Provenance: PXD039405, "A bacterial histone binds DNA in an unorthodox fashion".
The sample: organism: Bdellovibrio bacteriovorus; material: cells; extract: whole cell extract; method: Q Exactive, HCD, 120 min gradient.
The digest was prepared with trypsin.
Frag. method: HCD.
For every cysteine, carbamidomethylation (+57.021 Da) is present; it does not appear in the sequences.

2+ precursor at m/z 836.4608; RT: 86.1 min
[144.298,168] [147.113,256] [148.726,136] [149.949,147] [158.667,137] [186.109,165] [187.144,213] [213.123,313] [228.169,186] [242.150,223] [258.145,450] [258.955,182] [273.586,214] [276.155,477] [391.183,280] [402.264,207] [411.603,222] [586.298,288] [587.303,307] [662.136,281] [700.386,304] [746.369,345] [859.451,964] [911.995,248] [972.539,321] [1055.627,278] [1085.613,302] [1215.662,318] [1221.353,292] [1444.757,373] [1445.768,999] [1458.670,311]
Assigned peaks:
* 147.11 = y1
* 276.16 = y2
* 391.18 = y3
* 746.37 = y6
* 859.45 = y7
* 972.54 = y8
* 1085.61 = y9
* 1444.76 = y12
* 228.17 = b2
* 587.30 = b5
* 700.39 = b6
* 258.15 = y2-H2O
* 242.15 = internal LQ
Top candidate: KVETELILQQVDEK - high, 99%
Mods: none
Formula: C73H126N18O26
Calculated mass: 1670.9091 Da
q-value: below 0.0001
Protein match: Uncharacterized protein (B9G79_12825, A0A1Z3NAB2)
Location: 64-77
Taxon: Bdellovibrio bacteriovorus
Precursor neutral mass: 1670.907 Da